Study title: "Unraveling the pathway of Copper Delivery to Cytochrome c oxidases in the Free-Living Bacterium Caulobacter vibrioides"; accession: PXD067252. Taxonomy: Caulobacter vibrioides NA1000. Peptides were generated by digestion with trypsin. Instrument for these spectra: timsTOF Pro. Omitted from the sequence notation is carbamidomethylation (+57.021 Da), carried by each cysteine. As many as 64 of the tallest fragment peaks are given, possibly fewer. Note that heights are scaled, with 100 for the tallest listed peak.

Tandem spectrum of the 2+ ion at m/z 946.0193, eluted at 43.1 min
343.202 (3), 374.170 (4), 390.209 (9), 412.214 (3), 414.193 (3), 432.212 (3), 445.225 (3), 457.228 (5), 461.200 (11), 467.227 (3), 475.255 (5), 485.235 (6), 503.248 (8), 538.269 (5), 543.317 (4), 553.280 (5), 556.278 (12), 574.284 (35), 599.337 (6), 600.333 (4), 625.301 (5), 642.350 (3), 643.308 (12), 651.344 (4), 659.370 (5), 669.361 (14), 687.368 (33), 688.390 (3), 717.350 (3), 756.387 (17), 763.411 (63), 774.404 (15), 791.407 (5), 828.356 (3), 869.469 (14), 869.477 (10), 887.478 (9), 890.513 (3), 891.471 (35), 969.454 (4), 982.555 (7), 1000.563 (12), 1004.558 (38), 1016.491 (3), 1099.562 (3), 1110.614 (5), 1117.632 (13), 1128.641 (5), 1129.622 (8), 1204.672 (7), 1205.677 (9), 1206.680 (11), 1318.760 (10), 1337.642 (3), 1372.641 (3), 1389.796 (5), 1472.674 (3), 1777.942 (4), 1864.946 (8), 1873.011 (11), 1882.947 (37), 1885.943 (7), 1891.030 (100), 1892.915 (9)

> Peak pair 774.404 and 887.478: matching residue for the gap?
Measured gap 113.074 versus residue mass 113.084: a match to leucine or isoleucine (L/I).

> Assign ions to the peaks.
m/z 390.209: y4
m/z 553.280: y5
m/z 763.411: y7
m/z 891.471: y8
m/z 1004.558: y9
m/z 1117.632: y10
m/z 1204.672: y11
m/z 659.370: y12 2+
m/z 1777.942: y18
m/z 432.212: b5
m/z 503.248: b6
m/z 574.284: b7
m/z 687.368: b8
m/z 774.404: b9
m/z 887.478: b10
m/z 1000.563: b11
m/z 1128.641: b12
m/z 414.193: b5-H2O
m/z 485.235: b6-H2O
m/z 556.278: b7-H2O
m/z 669.361: b8-H2O
m/z 756.387: b9-H2O
m/z 869.469: b10-H2O
m/z 982.555: b11-H2O
m/z 1110.614: b12-H2O
m/z 475.255: a6
m/z 1891.030: parent
m/z 1205.677: y11 isotope
m/z 1206.680: y11 2nd isotope

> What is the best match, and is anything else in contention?
LSGSSAALSIIQPLYTGGR
Reliability: 99%

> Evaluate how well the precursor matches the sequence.
The m/z should be 946.0178 in theory, so the error is +1.6 ppm.

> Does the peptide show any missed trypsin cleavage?
There are none.

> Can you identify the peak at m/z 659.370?
That peak, m/z 659.370, is y12 2+: the last 12 residues (LSIIQPLYTGGR), charge 2+.

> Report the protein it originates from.
Type I secretion outer membrane protein rsaFb (rsaFb, A0A0H3C7S5), residues 94 to 112.